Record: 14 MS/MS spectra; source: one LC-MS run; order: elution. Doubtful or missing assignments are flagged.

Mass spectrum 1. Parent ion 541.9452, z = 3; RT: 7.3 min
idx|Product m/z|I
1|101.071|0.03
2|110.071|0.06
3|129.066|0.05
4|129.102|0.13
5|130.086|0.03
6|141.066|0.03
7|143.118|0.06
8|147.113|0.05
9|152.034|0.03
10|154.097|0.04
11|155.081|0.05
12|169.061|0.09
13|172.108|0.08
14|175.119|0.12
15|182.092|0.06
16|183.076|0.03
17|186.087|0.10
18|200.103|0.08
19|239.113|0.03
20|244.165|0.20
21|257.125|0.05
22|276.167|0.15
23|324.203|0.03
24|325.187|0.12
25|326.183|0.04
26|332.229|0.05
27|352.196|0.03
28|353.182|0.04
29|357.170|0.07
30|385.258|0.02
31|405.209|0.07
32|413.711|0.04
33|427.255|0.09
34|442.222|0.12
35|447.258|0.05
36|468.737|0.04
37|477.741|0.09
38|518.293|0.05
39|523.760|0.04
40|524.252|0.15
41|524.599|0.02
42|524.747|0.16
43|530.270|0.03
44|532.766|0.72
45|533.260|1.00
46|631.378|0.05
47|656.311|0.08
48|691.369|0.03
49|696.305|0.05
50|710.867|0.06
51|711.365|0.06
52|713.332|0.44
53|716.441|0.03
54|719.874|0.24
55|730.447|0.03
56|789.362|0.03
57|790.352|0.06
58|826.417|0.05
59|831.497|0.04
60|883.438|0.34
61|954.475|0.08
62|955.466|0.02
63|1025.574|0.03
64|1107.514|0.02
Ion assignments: 101.071: immonium Q, 110.071: immonium H, 129.102: y1-H2O, 130.086: y1-NH3, 147.113: y1, 169.061: b2-NH3, 186.087: b2, 332.229: y3, 447.258: y4, 518.293: y5, 631.378: y6, 691.369: y14(2+), 710.867: y15-H2O(2+), 711.365: y15-NH3(2+), 719.874: y15(2+), 730.447: y7, 831.497: y8, 1025.574: y10
Sequence: GQGGNNAGHTVIAN[+0.9840]GKK (prob. 0.99)
Modifications: deamidation on N14
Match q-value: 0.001
Protein match: Adenylosuccinate synthetase (purA, B2UPQ6)

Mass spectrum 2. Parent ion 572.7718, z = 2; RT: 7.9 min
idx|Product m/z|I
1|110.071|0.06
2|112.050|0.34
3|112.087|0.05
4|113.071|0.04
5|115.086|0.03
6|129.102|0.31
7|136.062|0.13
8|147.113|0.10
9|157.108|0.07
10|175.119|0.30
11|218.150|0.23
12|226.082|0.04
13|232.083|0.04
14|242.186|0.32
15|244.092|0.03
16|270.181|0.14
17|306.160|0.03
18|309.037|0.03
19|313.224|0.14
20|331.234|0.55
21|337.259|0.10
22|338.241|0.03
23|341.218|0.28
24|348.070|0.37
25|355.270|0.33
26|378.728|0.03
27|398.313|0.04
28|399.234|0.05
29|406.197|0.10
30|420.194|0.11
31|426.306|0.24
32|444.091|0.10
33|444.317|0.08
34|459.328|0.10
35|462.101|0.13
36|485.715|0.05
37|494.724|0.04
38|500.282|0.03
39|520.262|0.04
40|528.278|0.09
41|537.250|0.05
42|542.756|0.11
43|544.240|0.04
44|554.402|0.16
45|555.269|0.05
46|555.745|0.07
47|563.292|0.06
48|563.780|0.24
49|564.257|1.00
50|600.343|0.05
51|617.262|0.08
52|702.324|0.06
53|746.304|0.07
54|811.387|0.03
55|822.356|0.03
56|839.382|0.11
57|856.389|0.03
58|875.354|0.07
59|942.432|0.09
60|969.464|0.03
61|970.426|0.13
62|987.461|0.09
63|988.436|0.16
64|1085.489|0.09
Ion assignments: 110.071: immonium H, 112.087: immonium R-NH3, 157.108: y1-H2O, 175.119: y1, 306.160: y2, 399.234: b3, 420.194: b6(2+), 485.715: b7(2+), 494.724: y7(2+), 500.282: a4, 528.278: b4, 564.257: precursor-NH3(2+), 617.262: y4, 702.324: b5, 746.304: y5, 811.387: a6, 822.356: b6-NH3, 839.382: b6, 875.354: y6, 942.432: a7, 970.426: b7, 988.436: y7
Sequence: RLEEC[+71.0371]HMR (prob. 0.90)
Modifications: propionamide on C5
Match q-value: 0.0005
Protein match: Uncharacterized protein (Amuc_1785, B2UMP7)

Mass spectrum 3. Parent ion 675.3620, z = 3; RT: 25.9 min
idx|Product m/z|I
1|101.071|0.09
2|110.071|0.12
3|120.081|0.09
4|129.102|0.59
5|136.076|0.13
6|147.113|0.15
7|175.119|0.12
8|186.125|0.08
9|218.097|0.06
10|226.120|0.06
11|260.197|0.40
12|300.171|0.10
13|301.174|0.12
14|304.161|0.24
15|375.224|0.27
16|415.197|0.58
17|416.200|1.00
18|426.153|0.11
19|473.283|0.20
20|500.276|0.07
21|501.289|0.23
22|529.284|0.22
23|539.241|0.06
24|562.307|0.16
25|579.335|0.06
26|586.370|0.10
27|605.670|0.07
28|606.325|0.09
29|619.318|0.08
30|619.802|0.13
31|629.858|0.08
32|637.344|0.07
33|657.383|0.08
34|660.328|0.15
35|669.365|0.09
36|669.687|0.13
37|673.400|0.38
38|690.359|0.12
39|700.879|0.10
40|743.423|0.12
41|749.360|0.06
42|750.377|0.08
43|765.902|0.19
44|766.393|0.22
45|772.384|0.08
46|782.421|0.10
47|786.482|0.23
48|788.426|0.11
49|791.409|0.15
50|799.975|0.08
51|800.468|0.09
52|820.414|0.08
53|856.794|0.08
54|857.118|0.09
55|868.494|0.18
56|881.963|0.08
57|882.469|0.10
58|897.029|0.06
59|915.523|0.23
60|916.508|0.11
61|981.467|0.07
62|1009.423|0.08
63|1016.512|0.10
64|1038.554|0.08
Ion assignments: 110.071: immonium H, 175.119: y1, 426.153: b3, 473.283: y5, 539.241: b4, 579.335: y17(3+), 586.370: y6, 619.802: b11(2+), 629.858: y13(2+), 637.344: y18(3+), 669.365: precursor-H2O(3+), 669.687: precursor-NH3(3+), 673.400: y7, 743.423: y15(2+), 786.482: y8, 799.975: y16(2+), 868.494: y17(2+), 915.523: y9, 981.467: b9
Sequence: NC[+71.0371]HINIGTGKEISIGGLAR (prob. 0.75); another sequence or form (prob. 0.25)

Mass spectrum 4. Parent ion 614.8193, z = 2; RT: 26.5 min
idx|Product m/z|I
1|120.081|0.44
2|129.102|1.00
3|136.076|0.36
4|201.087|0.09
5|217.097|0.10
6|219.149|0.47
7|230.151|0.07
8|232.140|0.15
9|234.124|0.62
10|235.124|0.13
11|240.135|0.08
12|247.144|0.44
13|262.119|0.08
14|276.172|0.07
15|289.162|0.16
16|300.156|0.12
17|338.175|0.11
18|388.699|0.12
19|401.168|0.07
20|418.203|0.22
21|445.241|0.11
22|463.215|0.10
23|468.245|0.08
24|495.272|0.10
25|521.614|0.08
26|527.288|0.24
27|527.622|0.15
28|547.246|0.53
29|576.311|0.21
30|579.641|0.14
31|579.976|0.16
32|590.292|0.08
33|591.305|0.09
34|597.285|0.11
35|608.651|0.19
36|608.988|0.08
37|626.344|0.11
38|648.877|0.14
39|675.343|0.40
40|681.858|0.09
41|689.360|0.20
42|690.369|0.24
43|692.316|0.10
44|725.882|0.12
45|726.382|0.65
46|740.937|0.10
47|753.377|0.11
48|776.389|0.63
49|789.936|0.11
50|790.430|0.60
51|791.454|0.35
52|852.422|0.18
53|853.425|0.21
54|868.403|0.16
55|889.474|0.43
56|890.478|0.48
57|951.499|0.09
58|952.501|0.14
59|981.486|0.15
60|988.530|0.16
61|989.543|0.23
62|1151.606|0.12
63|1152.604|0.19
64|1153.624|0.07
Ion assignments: 120.081: immonium F, 136.076: immonium Y, 219.149: a2, 247.144: b2, 468.245: y4, 597.285: y5, 753.377: y7, 868.403: y8, 981.486: y9
Sequence: VFIDGVEKYSA as its M+1 isotope (prob. 0.85); another sequence or form (prob. 0.15)
Modifications: none
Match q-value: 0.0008
Protein match: N-acetylglucosamine-6-phosphate deacetylase (Amuc_0948, B2UQP5)

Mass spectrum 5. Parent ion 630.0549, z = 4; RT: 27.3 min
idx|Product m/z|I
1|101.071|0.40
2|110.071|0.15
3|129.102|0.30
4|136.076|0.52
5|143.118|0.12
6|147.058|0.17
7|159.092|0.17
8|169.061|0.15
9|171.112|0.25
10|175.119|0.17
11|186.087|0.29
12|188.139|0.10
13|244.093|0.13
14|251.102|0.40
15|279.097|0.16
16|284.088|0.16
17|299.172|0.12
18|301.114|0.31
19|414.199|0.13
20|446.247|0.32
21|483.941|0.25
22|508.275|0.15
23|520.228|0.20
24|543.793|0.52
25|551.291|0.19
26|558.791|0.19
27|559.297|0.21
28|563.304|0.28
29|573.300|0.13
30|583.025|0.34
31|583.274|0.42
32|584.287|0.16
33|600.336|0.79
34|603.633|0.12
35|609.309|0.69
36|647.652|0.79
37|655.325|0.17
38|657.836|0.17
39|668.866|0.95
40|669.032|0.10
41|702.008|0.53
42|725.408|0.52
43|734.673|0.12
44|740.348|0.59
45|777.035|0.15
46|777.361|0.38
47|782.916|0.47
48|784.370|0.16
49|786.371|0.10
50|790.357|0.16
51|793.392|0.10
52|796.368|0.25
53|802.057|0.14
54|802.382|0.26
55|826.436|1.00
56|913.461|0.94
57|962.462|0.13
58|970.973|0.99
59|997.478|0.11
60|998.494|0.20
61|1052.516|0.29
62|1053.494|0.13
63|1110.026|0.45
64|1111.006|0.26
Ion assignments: 101.071: immonium Q, 110.071: immonium H, 136.076: immonium Y, 143.118: a2, 159.092: immonium W, 171.112: b2, 175.119: y1, 186.087: int GQ, 244.093: int QD, 251.102: int DY-CO, 279.097: int DY, 299.172: b3, 301.114: int GQD, 414.199: b4, 446.247: y11(3+), 483.941: y12(3+), 508.275: y8(2+), 543.793: y9(2+), 551.291: y14(3+), 559.297: y4, 600.336: y10(2+), 609.309: y15(3+), 647.652: y16(3+), 668.866: y11(2+), 702.008: y17(3+), 725.408: y12(2+), 740.348: y18(3+), 782.916: y13(2+), 826.436: y14(2+), 913.461: y15(2+), 962.462: y16-NH3(2+), 970.973: y16(2+), 1110.026: y18(2+)
Sequence: LGQDYDC[+71.0371]SDIHLAVNSRPTWR (prob. 0.90)
Modifications: propionamide on C7
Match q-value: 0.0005
Protein match: Twitching motility protein (Amuc_0165, B2ULW5)

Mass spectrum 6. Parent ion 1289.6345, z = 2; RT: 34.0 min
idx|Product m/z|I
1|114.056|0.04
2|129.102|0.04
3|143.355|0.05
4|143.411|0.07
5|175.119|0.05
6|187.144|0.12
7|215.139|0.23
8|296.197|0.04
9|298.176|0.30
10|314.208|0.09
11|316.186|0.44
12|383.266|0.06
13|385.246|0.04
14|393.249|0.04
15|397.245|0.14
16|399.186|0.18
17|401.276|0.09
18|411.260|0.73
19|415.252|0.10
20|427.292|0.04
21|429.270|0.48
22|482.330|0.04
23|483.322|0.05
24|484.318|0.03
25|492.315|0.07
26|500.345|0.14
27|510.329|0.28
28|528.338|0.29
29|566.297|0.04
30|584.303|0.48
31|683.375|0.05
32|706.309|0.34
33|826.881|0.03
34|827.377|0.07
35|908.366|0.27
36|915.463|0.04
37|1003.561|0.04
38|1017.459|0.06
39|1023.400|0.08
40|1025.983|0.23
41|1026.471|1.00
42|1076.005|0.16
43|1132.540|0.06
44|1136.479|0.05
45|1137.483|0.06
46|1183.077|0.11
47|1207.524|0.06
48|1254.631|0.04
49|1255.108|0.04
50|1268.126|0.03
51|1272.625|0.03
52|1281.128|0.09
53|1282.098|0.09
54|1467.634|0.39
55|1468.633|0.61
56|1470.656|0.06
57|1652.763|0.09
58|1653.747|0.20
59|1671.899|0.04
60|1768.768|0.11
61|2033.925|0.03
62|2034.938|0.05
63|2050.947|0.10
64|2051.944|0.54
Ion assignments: 175.119: y1, 187.144: a2, 215.139: b2, 296.197: int TLV-H2O, 298.176: b3-H2O, 314.208: int TLV, 316.186: b3, 397.245: int LVPS, 399.186: int PSVD, 401.276: a4, 411.260: b4-H2O, 427.292: int LTLV, 429.270: b4, 500.345: a5, 510.329: b5-H2O, 528.338: b5, 584.303: int PSVDGK, 706.309: y5, 826.881: y14(2+), 908.366: y7, 1017.459: y18-NH3(2+), 1023.400: y8, 1025.983: y18(2+), 1136.479: y9, 1137.483: y9+i, 1207.524: y10, 1281.128: precursor-NH3(2+), 1467.634: y12, 1468.633: y12+i, 1652.763: y14, 2033.925: y18-NH3, 2034.938: y18-NH3+i, 2050.947: y18
Sequence: TLTLVPSVDGKPYALDSDGNC[+71.0371]WR (prob. 0.70); another sequence or form (prob. 0.30)

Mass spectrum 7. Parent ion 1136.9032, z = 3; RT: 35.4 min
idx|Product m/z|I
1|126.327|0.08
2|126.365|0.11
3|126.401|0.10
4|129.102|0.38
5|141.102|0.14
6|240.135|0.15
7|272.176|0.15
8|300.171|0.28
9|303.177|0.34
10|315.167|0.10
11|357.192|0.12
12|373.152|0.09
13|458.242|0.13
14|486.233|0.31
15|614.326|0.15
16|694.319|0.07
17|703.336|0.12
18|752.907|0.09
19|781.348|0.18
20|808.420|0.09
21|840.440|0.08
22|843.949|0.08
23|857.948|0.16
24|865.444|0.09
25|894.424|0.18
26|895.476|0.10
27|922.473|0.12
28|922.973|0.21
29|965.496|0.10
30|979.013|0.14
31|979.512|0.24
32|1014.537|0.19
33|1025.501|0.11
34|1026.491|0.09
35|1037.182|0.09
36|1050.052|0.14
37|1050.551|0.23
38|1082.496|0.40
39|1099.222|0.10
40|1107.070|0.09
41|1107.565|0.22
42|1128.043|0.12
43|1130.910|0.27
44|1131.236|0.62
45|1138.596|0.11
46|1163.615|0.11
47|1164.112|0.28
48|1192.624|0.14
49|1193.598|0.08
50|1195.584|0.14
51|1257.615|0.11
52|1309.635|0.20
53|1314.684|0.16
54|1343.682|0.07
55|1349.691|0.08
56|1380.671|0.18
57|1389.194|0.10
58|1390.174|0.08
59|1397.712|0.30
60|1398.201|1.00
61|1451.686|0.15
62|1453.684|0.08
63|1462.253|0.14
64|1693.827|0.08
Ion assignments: 272.176: a2, 300.171: b2, 303.177: y3, 315.167: int GEK, 357.192: b3, 373.152: int WGE, 458.242: a4, 486.233: b4, 614.326: b5, 694.319: y6, 781.348: y7, 808.420: b14(2+), 857.948: b15(2+), 894.424: y8, 922.473: b16(2+), 922.973: b16(2+)+i, 965.496: y18(2+), 979.013: b17(2+), 979.512: b17(2+)+i, 1014.537: b18(2+), 1050.052: b19(2+), 1050.551: b19(2+)+i, 1082.496: y10, 1107.070: b20(2+), 1107.565: b20(2+)+i, 1130.910: precursor-NH3(3+), 1131.236: precursor-NH3(3+)+i, 1138.596: b10, 1163.615: b21(2+), 1164.112: b21(2+)+i, 1195.584: y11, 1309.635: y12, 1380.671: y13, 1389.194: y26-NH3(2+), 1397.712: y26(2+), 1451.686: y14, 1693.827: y16
Sequence: LWGEKPAIENPKDHVELAANLGMISFEDGAR as its M+1 isotope (prob. 0.35); LWGEKPAIENPKDHVELAAN[+0.9840]LGMISFEDGAR (prob. 0.05); another sequence or form (prob. 0.60)

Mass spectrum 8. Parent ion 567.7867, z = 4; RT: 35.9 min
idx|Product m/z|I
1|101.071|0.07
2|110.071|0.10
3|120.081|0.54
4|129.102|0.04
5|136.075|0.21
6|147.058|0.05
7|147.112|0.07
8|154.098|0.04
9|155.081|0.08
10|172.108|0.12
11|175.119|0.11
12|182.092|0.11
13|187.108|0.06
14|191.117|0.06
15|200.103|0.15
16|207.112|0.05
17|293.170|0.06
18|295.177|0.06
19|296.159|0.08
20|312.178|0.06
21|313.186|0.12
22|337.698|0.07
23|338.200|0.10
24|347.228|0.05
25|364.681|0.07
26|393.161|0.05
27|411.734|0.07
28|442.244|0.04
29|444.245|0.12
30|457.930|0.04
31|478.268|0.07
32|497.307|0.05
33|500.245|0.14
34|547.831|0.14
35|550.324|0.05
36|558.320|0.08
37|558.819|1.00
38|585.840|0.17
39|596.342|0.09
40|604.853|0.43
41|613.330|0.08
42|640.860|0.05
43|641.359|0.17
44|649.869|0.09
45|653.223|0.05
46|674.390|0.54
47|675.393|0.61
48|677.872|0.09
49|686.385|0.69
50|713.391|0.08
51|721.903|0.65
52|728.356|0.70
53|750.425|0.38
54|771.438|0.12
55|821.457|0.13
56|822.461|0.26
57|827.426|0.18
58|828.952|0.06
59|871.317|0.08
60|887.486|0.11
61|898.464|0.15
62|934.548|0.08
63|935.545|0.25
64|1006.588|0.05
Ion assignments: 101.071: immonium Q, 110.071: immonium H, 120.081: immonium F, 175.119: y1, 191.117: a2, 312.178: y2, 393.161: b3, 444.245: y7(2+), 550.324: y9(2+), 585.840: y10(2+), 640.860: y11-H2O(2+), 641.359: y11-NH3(2+), 649.869: y11(2+), 750.425: y6, 887.486: y7
Sequence: AFC[+71.0371]SFEDVQAVIHPVLEHR (prob. 0.70); another sequence or form (prob. 0.30)

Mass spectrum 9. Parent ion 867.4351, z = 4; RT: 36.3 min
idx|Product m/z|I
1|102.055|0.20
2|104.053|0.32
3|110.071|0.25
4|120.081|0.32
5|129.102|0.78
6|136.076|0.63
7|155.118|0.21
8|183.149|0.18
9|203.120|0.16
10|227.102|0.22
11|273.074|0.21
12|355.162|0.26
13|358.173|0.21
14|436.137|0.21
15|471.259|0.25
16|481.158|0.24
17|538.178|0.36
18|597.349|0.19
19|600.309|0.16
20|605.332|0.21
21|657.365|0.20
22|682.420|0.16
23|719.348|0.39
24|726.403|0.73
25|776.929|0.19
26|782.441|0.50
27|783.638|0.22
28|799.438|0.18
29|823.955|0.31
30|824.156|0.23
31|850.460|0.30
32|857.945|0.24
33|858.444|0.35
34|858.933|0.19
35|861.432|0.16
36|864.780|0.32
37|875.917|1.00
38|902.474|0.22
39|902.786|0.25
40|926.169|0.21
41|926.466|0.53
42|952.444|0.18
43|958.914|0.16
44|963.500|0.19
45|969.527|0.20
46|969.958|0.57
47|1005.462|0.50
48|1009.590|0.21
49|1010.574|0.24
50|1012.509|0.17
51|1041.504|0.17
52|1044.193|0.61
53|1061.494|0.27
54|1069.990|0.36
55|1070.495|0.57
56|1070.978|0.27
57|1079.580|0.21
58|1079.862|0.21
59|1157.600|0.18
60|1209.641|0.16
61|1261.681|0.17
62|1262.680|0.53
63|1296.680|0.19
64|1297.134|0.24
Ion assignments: 102.055: immonium E, 104.053: immonium M, 136.076: immonium Y, 600.309: int PIM[+15.9949]LE, 605.332: b11-H2O(2+), 719.348: y12(2+), 799.438: b7, 857.945: b16(2+), 858.444: b16(2+)+i, 861.432: y7, 875.917: y15(2+), 969.958: y17(2+), 1005.462: y18(2+), 1009.590: b9, 1061.494: y19-NH3(2+), 1069.990: y19(2+), 1070.495: y19(2+)+i, 1209.641: b11-H2O
Sequence: AKPIM[+15.9949]LEPIMSVEASTPTDYQGDIMGDLNRR as its M+2 isotope (prob. 0.90)
Modifications: oxidation on M5
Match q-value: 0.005
Protein match: Elongation factor G (fusA, B2UMU2)

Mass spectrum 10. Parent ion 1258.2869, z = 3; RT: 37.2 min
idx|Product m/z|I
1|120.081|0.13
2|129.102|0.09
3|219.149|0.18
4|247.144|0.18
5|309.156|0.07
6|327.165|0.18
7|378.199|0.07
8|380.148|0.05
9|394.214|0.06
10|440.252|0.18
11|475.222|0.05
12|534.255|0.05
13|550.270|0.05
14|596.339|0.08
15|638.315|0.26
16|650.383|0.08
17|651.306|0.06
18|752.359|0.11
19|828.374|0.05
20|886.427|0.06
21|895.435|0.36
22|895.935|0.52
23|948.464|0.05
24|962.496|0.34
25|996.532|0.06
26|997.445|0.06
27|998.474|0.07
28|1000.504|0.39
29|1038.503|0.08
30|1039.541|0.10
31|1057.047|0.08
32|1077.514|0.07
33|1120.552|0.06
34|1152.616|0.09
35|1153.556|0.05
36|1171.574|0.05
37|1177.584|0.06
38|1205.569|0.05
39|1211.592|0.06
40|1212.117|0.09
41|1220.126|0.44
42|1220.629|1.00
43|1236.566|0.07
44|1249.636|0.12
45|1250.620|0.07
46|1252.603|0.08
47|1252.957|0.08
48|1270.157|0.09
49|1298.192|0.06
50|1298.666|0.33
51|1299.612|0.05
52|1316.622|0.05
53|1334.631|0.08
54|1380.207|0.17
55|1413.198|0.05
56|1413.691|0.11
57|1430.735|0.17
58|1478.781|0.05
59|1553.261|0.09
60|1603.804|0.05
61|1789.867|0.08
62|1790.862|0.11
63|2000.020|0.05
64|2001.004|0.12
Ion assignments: 120.081: immonium F, 129.102: y1-H2O, 219.149: a2, 247.144: b2, 309.156: int PTQ-H2O, 327.165: int PTQ, 378.199: y4, 394.214: b3, 440.252: int PTQI, 550.270: b5-H2O, 638.315: y6, 752.359: y7, 886.427: y16-H2O(2+), 895.435: y16(2+), 895.935: y16(2+)+i, 962.496: y9, 997.445: b9-H2O, 1000.504: y18(2+), 1057.047: y19(2+), 1077.514: y10, 1220.126: y22(2+), 1220.629: y22(2+)+i, 1252.603: precursor-NH3(3+), 1789.867: y16, 1790.862: y16+i
Sequence: FVFSSTC[+71.0371]ATYGVPTQIPIPETEKQDPINPYGSSK (prob. 0.35); another sequence or form (prob. 0.65)

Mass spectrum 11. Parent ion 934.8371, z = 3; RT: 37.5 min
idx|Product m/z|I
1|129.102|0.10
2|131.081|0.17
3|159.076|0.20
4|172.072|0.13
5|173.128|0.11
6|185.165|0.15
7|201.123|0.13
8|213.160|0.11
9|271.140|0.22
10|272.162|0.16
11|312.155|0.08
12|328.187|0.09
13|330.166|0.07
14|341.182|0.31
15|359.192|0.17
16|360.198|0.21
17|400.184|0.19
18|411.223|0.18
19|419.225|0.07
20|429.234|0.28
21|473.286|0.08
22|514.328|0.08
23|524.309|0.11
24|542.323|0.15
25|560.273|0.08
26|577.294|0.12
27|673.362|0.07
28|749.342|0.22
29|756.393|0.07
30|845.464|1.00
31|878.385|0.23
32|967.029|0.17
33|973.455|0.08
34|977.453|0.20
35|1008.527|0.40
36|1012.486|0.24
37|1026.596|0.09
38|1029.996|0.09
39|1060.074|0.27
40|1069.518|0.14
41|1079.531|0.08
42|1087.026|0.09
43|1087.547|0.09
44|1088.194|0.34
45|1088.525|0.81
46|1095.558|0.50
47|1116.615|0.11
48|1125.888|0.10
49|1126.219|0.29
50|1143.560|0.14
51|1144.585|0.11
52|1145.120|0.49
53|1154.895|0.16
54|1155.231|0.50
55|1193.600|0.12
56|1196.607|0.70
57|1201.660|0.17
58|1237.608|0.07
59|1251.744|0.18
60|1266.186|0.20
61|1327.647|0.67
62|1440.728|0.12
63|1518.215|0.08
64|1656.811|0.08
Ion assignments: 172.072: b2, 271.140: b3, 400.184: b4, 967.029: y17(2+), 1026.596: y9, 1060.074: y18(2+), 1116.615: y19(2+), 1145.120: y20(2+), 1201.660: y21(2+), 1251.744: y11, 1266.186: y22(2+)
Sequence: NGVEIGLWTQSDLHPKPEISALLQR as its M+1 isotope (prob. 0.90)
Modifications: none
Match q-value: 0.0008
Protein match: Glycoside hydrolase family 31 (Amuc_1008, B2UQU9)

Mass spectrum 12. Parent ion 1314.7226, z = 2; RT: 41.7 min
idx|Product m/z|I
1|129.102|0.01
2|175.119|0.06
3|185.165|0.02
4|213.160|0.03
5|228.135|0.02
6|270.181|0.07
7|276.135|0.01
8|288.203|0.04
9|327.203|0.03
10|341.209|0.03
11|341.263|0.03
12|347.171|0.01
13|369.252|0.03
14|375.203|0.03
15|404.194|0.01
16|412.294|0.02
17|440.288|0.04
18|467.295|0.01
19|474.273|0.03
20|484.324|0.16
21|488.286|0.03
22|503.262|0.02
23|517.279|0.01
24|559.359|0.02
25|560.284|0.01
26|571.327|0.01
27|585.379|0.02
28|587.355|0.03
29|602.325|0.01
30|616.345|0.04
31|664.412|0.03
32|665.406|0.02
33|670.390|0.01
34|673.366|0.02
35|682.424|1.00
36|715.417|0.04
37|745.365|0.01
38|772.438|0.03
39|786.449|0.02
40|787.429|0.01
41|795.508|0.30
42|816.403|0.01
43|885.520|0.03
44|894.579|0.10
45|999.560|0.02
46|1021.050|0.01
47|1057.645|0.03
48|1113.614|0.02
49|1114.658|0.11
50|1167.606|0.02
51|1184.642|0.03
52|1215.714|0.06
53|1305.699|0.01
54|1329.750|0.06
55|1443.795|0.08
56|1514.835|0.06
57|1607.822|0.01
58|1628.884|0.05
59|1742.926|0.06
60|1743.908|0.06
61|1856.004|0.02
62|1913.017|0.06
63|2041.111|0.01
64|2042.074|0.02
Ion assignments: 175.119: y1, 185.165: a2, 213.160: b2, 228.135: int LN, 270.181: b3, 276.135: int FQ, 288.203: y2, 347.171: int AFQ, 369.252: b4, 375.203: int GVAF, 404.194: int AFQG, 412.294: a5, 440.288: b5, 467.295: y4-NH3, 484.324: y4, 559.359: a6, 585.379: y5, 587.355: b6, 664.412: y6-H2O, 665.406: y6-NH3, 682.424: y6, 715.417: b7, 772.438: b8, 795.508: y7, 885.520: b9, 894.579: y8, 999.560: b10, 1021.050: y19(2+), 1057.645: y9, 1113.614: b11, 1114.658: y10, 1167.606: b12-NH3, 1184.642: b12, 1215.714: y11, 1305.699: precursor-NH3(2+), 1329.750: y12, 1443.795: y13, 1514.835: y14, 1628.884: y15, 1742.926: y16, 1856.004: y17, 1913.017: y18, 2041.111: y19
Sequence: VIGVAFQGLNNANNTGYVIPTPVIR as its M+1 isotope (prob. 0.99)
Modifications: none
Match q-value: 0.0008
Protein match: 2-alkenal reductase (Amuc_0669, B2UPX1)

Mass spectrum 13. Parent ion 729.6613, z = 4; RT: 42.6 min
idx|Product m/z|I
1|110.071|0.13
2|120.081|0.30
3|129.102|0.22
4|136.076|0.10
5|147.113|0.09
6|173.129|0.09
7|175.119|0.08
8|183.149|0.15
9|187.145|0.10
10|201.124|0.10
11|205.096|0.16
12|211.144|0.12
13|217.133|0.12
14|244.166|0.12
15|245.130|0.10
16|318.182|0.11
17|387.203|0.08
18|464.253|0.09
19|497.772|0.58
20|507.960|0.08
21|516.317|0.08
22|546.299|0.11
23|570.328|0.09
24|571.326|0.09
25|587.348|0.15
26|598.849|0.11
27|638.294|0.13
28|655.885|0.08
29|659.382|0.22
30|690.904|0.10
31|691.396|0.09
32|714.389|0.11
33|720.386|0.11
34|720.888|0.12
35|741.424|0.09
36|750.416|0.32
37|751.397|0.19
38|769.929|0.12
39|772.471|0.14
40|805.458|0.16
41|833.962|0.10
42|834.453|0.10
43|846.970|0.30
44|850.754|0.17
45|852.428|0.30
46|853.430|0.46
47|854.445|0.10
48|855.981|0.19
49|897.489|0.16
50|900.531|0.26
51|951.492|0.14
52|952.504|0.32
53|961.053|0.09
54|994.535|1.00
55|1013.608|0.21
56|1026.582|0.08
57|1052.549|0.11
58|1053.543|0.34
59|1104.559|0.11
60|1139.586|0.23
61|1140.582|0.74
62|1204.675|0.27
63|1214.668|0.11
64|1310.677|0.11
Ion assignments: 120.081: immonium F, 136.076: immonium Y, 175.119: y1, 464.253: b9(2+), 497.772: y8(2+), 516.317: y4, 570.328: b11(2+), 587.348: y5, 598.849: b12(2+), 690.904: b14(2+), 714.389: b7, 741.424: b15(2+), 750.416: y6, 769.929: b16(2+), 805.458: b17(2+), 846.970: b18-H2O(2+), 855.981: b18(2+), 897.489: y7, 961.053: b20(2+), 994.535: y8, 1026.582: b10, 1204.675: y10
Sequence: TRAAEGKNVVLGLATGATPLPFYAELVR as its M+1 isotope (prob. 0.99)
Modifications: none
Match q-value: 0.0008
Protein match: Glucosamine-6-phosphate deaminase (nagB, B2UN29)

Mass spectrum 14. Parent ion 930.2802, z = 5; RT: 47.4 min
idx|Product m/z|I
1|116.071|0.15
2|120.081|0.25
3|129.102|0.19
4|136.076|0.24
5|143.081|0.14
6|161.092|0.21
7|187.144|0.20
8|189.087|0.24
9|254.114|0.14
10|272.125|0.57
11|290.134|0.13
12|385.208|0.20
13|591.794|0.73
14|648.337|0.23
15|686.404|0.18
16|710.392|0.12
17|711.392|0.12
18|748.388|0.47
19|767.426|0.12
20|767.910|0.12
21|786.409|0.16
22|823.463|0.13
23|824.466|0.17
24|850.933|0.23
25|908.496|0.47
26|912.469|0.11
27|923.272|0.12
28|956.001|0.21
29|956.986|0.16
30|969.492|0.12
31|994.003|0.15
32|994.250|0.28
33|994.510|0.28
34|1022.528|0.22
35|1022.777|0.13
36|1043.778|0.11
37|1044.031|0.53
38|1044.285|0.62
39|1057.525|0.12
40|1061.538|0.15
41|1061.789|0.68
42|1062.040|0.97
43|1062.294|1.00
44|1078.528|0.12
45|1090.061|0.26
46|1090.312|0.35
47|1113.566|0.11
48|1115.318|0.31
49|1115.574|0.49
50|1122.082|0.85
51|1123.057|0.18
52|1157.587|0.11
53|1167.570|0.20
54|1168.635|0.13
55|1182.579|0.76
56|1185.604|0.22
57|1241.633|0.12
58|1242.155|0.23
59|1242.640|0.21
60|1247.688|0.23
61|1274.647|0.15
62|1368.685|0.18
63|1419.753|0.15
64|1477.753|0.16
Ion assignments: 120.081: immonium F, 136.076: immonium Y, 161.092: a2, 189.087: b2, 272.125: b3-H2O, 290.134: b3, 385.208: b4-H2O, 591.794: y10(2+), 648.337: y11(2+), 786.409: y13(2+), 850.933: y14(2+), 912.469: b24(3+), 956.001: y16(2+), 1182.579: y10, 1241.633: y21(2+)
Sequence: STTLASIVDFINQDRHDHIITLEDPIEYLIPSKNCHVNQR as its M+2 isotope (prob. 0.50); STTLASIVDFIN[+0.9840]QDRHDHIITLEDPIEYLIPSKNCHVNQR as its M+1 isotope (prob. 0.10); another sequence or form (prob. 0.40)
A deamidated peptide is hard to tell from a heavier isotope of the unmodified one.

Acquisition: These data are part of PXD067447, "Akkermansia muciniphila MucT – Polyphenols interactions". The biological material was derived from Akkermansia muciniphila ATCC BAA-835. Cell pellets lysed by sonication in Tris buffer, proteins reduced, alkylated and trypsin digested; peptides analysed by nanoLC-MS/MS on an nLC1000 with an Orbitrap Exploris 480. Recorded for this sample: strain: MucT (ATCC BAA-835); material: cells; medium: basal medium; treatment: vehicle control; time: 12 h. Digest: trypsin. Spectra were recorded on Orbitrap Exploris 480 using HCD fragmentation.